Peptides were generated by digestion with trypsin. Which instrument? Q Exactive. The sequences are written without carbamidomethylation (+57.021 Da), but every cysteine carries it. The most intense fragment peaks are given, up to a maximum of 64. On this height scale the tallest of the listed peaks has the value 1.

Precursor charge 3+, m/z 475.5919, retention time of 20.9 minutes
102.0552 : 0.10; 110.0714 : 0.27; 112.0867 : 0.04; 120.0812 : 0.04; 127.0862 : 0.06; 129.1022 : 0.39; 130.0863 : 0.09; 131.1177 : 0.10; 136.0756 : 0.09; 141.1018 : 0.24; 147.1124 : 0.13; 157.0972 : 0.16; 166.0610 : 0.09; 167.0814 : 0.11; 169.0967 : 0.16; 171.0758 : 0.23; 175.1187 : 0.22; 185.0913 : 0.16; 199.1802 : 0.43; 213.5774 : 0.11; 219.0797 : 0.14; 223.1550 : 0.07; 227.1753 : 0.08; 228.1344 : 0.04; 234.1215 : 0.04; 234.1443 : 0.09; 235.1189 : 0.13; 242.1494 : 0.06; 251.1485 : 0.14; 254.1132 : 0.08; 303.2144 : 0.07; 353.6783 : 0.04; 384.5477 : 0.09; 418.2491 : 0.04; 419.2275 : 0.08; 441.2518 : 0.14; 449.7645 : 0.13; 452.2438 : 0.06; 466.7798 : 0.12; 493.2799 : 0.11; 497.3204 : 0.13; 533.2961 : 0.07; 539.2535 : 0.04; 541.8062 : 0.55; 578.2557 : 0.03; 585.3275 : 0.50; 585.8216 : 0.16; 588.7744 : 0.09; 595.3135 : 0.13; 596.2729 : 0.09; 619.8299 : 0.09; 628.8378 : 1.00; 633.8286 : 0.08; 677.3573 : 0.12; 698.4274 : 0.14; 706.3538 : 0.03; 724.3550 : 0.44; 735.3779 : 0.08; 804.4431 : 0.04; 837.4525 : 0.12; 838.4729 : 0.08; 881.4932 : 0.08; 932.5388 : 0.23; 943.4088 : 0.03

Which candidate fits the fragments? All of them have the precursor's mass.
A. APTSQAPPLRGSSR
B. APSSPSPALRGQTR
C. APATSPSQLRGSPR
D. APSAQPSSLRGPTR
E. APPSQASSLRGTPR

B - APSSPSPALRGQTR.

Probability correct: 99%
Ion assignments: 175.1187 y1, 449.7645 y8^2+, 493.2799 y9^2+, 541.8062 y10^2+, 585.3275 y11^2+, 628.8378 y12^2+, 169.0967 b2, 881.4932 y8-17, 441.2518 y8-17^2+, 533.2961 y10-17^2+, 619.8299 y12-18^2+, 141.1018 a2, 228.1344 a3, 112.0867 imm. R-17